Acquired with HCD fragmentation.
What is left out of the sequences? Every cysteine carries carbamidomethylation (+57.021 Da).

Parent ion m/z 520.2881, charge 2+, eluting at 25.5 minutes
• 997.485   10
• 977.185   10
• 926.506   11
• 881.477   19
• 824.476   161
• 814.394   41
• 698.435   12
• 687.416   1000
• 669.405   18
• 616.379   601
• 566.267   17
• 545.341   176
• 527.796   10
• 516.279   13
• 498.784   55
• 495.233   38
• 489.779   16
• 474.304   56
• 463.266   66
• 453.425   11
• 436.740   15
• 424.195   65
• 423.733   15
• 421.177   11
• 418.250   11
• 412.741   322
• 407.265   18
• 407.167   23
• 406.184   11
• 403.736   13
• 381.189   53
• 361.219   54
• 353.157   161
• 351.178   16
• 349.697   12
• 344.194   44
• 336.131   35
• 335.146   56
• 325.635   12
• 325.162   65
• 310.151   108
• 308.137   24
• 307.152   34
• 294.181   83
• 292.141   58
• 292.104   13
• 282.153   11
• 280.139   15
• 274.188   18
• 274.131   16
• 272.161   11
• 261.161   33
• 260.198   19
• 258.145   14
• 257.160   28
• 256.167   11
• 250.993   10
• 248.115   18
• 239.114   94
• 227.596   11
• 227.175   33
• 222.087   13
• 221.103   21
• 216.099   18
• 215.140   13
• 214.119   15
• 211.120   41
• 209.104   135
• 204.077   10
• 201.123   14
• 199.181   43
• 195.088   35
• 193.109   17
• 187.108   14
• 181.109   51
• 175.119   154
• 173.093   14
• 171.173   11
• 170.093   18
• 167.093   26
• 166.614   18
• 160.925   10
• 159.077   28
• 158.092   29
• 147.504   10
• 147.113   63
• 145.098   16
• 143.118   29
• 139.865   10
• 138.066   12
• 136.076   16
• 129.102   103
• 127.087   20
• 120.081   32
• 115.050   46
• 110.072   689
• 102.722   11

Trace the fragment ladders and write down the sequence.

Precursor (2+) at m/z 520.2881: neutral mass 1038.562 Da.

The y ions, taken from the C-terminus, build up from water plus a proton (19.018):
y1 175.119: +156.101 = R
y2 274.188: +99.069 = V
y3 361.219: +87.031 = S
y4 474.304: +113.085 = L/I
y5 545.341: +71.037 = A
y6 616.379: +71.038 = A
y7 687.416: +71.037 = A
y8 824.476: +137.060 = H
How far from the last y ion to MH+? 215.09 = possibly N + T, or Q + S

b series read N-terminus first; origin at a proton (1.007):
b(n) 115.050: +114.043 = a gap consistent with N, or G + G
b(n) 216.099: +101.049 = T
b(n) 353.157: +137.058 = H
b(n) 424.195: +71.038 = A
b(n) 495.233: +71.038 = A
b(n) 566.267: +71.034 = A

Putting the steps together: (114.043 Da)THAAALSVR. This is not a full sequence. Leu and Ile weigh the same, so both are written L.

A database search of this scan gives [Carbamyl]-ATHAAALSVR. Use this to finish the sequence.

114.043 = [Carbamyl]-A (calculated 114.043)
Calculated mass 1038.557 Da; observed 1038.562 Da.

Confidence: near certain, 99%
Explained peaks:
| m/z | ion |
|---|---|
| 687.416 | y7 |
| 110.072 | imm. H |
| 616.379 | y6 |
| 412.741 | y8^2 |
| 545.341 | y5 |
| 353.157 | b3 |
| 824.476 | y8 |
| 175.119 | y1 |
| 209.104 | int. HA |
| 310.151 | int. THA |
| 239.114 | b5-H2O^2 |
| 463.266 | y9^2 |
| 424.195 | b4 |
| 325.162 | a3 |
| 292.141 | int. THA-H2O |
| 335.146 | b3-H2O |
| 474.304 | y4 |
| 361.219 | y3 |
| 381.189 | int. THAA |
| 181.109 | int. HA-CO |
| 115.050 | b1 |
| 344.194 | y3-NH3 |
| 495.233 | b5 |
| 158.092 | y1-NH3 |
| 257.160 | y2-NH3 |
| 216.099 | b2 |
| 669.405 | y7-H2O |
| 274.188 | y2 |
| 566.267 | b6 |
| 351.178 | int. HAAA |
| 280.139 | int. HAA |
| 214.119 | int. AAA |
| 201.123 | int. LS |
| 187.108 | int. SV |
| 403.736 | y8-H2O^2 |
| 256.167 | int. AAL |
| 406.184 | b4-H2O |
| 272.161 | int. ALS |